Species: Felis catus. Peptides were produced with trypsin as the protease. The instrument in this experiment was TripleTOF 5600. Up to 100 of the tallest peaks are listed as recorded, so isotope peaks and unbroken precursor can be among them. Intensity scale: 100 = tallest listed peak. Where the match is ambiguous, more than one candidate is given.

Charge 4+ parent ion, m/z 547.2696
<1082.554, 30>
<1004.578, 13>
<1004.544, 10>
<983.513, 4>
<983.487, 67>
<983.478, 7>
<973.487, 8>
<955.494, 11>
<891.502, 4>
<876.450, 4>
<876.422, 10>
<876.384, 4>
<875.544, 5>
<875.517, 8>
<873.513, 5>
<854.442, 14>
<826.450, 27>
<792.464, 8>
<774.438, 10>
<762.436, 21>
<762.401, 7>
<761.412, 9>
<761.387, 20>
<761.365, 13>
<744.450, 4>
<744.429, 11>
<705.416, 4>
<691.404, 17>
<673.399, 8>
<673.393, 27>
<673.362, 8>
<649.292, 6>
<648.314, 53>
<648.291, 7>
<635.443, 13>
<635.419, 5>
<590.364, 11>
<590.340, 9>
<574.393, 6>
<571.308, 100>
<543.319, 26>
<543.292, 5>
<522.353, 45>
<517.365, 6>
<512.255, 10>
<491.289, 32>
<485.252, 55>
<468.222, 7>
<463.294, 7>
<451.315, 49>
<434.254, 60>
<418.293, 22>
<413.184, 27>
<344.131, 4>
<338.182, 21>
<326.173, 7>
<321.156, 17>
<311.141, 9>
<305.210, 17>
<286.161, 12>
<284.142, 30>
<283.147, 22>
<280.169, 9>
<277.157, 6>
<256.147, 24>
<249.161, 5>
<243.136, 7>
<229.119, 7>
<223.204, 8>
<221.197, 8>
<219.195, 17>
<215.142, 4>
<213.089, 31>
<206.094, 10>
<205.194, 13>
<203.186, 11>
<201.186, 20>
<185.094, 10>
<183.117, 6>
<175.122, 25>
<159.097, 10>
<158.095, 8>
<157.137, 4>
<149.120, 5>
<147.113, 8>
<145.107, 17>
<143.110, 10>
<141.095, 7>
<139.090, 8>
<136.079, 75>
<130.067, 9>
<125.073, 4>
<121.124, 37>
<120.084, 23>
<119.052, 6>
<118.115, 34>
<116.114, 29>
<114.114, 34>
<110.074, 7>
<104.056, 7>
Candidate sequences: {"(itraq8)-EHPWEVMPDLYFYR": "99%"}
PTMs: an iTRAQ 8-plex tag on the N-terminus
Formula: C97[13C]7H144N23[15N]O26S
Monoisotopic mass: 2185.0610 Da
Precursor error: -5.3 ppm
Intensity explained: 50%
Bonds covered: 12 of 13
Labelled peaks:
ion	m/z
y1	175.122
y2	338.182
y3	485.252
y4	648.314
y5	761.387
y6	876.422
y7	973.487
b1	434.254
b2	571.308
b2^2	286.161
b4	854.442
b5	983.487
b6	1082.554
y1-17	158.095
y2-17	321.156
y3-17	468.222
b2-18^2	277.157
a2	543.319
a4	826.450
a5	955.494
internal EV	229.119
internal YF	311.141
internal PDL	326.173
internal PWE	413.184
M immonium	104.056
H immonium	110.074
Y immonium	136.079
tag ion	305.210
reporter ion	114.114
reporter ion	116.114
reporter ion	118.115